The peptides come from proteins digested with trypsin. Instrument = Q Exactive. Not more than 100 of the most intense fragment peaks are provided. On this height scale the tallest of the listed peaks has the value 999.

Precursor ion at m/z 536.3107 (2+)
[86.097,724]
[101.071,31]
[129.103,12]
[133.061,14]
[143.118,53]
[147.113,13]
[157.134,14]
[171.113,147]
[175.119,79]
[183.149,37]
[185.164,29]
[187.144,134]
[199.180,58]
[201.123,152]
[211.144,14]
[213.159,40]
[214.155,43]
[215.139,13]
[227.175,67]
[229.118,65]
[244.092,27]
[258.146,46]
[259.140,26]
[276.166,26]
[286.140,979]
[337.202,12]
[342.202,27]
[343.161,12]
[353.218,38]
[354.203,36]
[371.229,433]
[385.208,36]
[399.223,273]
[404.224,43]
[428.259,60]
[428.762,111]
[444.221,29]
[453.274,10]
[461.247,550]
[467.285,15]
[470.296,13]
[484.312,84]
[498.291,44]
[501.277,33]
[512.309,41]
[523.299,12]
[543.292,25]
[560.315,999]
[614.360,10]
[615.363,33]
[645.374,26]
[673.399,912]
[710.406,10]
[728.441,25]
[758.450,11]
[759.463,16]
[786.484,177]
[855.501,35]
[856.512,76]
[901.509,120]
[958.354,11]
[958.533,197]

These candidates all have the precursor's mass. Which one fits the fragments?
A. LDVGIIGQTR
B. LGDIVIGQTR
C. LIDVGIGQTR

Choice B (LGDIVIGQTR).

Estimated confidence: 0.99
Ions assigned: b_3 286.140, y_6 673.399, L/I immonium 86.097, y_4 461.247, a_4 371.229, b_4 399.223, y_9 958.533, y_7 786.484, internal-DI-CO 201.123, b_2 171.113, y_8 901.509, y_1 175.119, internal-DI 229.118, a_2 143.118, a_3 258.146, b_5 498.291, y_3 404.224, internal-IV 213.159, internal-GDIV 385.208, Q immonium 101.071, internal-IV-CO 185.164, y_4-NH3 444.221, y_2 276.166, y_2-NH3 259.140, a_5 470.296, y_6 2+ 337.202